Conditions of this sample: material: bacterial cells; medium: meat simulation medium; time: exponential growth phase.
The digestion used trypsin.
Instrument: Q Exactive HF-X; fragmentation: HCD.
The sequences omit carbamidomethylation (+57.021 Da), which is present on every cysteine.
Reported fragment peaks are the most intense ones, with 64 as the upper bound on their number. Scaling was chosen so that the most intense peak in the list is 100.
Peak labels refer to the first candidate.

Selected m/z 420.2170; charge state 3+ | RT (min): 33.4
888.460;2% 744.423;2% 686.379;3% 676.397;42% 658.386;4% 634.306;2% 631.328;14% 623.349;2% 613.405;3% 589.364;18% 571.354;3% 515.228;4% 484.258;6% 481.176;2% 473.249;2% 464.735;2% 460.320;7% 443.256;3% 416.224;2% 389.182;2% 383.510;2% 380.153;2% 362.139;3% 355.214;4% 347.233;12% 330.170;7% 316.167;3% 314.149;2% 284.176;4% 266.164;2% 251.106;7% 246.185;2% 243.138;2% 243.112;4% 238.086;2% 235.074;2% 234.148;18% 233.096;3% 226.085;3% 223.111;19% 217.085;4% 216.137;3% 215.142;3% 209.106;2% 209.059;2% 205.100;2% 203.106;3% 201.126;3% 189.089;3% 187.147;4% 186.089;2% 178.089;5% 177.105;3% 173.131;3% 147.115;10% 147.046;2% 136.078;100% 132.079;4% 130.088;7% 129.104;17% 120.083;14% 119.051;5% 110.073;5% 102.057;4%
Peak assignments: 147.115 is y1 +K | 284.176 is y2 +H | 355.214 is y3 +A | 484.258 is y4 +E | 631.328 is y5 +F | 316.167 is y5^2+ | 416.224 is y7^2+ +SL | 473.249 is y8^2+ +N | 243.112 is b2 +NQ | 314.149 is b3 +A | 515.228 is b5 +NS | 129.104 is y1-H2O | 130.088 is y1-NH3 | 266.164 is y2-H2O | 464.735 is y8-NH3^2+ | 226.085 is b2-NH3 | 102.057 is immonium E | 110.073 is immonium H | 120.083 is immonium F
Candidate: NQANSLFEAHK, secure
Mods: none; Chemical formula: C54H83N17O18; Backbone bonds with an ion: 9 of 10; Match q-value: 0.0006; Observed mass: 1257.629 Da; Specificity: one end was not made by the enzyme